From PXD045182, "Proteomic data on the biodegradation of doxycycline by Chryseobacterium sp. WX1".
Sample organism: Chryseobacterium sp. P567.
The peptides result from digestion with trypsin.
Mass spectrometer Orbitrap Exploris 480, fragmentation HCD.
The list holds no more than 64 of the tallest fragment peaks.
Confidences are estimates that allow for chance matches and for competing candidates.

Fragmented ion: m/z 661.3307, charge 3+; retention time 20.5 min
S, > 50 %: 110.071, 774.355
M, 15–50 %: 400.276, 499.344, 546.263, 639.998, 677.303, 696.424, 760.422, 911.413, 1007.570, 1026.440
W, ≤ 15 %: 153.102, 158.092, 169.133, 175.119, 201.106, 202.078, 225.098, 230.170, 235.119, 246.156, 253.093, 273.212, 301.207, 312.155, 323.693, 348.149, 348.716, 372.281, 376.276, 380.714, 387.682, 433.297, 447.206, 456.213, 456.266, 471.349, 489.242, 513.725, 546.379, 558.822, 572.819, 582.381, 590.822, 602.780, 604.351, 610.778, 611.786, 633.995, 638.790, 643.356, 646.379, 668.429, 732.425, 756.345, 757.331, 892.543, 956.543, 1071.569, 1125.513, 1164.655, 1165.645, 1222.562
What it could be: {"(tmt)-AVVM(ox)NPVDHPMGGGE(me)GR": "85%"}
Modifications: a TMT 6/10/11-plex tag on the N-terminus, oxidation on M4 and methylation on E15
Elemental formula: C80[13C]4H137N24[15N]O26S2
Share of listed intensity explained: 85%
Bond coverage: 13 of 16
Precursor neutral mass: 1980.970 Da
Stretches of unproven order: G13-G16
Ion assignments: 110.071 (imm. H), 158.092 (y(1)-17), 175.119 (y(1)), 225.098 (int(DH-28)), 230.170 (tag ion), 235.119 (int(HP)), 253.093 (int(DH)), 273.212 (a(1)), 301.207 (b(1)), 312.155 (int(PVD)), 372.281 (a(2)), 387.682 (y(8)(2+)), 400.276 (b(2)), 447.206 (y(9)-18(2+)), 456.213 (y(9)(2+)), 471.349 (a(3)), 489.242 (y(5)), 499.344 (b(3)), 513.725 (y(10)(2+)), 546.263 (y(6)), 582.381 (b(4)-64), 602.780 (y(12)-18(2+)), 611.786 (y(12)(2+)), 639.998 (parent-64(3+)), 646.379 (b(4)), 677.303 (y(7)), 696.424 (b(5)-64), 732.425 (a(5)), 756.345 (y(8)-18), 757.331 (y(8)-17), 760.422 (b(5)), 774.355 (y(8)), 892.543 (b(7)-64), 911.413 (y(9)), 956.543 (b(7)), 1007.570 (b(8)-64), 1026.440 (y(10)), 1071.569 (b(8)), 1125.513 (y(11)), 1222.562 (y(12))